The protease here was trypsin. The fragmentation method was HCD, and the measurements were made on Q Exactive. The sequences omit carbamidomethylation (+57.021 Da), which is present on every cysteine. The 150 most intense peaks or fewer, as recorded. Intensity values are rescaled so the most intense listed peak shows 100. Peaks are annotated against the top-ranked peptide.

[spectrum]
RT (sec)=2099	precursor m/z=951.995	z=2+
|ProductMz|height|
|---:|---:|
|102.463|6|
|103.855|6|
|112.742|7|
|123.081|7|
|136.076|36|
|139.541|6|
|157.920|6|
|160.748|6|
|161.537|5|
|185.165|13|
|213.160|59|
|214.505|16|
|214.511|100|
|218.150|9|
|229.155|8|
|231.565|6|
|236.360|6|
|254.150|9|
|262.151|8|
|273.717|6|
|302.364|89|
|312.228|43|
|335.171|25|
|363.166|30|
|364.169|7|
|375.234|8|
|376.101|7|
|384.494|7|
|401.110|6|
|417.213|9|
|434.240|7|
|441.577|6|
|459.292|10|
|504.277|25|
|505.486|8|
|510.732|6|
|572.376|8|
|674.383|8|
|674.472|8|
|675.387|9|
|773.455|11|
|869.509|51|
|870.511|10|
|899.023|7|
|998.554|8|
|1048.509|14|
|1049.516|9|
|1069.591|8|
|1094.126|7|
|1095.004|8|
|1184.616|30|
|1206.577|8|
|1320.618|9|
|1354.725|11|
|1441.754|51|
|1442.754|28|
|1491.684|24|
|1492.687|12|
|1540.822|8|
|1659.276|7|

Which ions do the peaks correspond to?
ion	m/z
immonium Y	136.08
y2	218.15
a4	335.17
b4	363.17
b4 isotope	364.17
y4	459.29
y5	572.38
y8	869.51
y8 isotope	870.51
y9	998.55
y10	1069.59
y11	1184.62
y13	1354.73
y14	1441.75
y14 isotope	1442.75
y15	1540.82

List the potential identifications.
AGAYVSGLDAEPEAIQIAK
Match confidence: 99%
Probably mixed in: VLVVGGGNSACDVAVEISR (2+), giving b2 213.16, y2 262.15, b3 312.23, y3 375.23, y4 504.28, y6 674.38, y7 773.46, y9 1048.51, y11 1206.58, y12 1320.62, y15 1491.68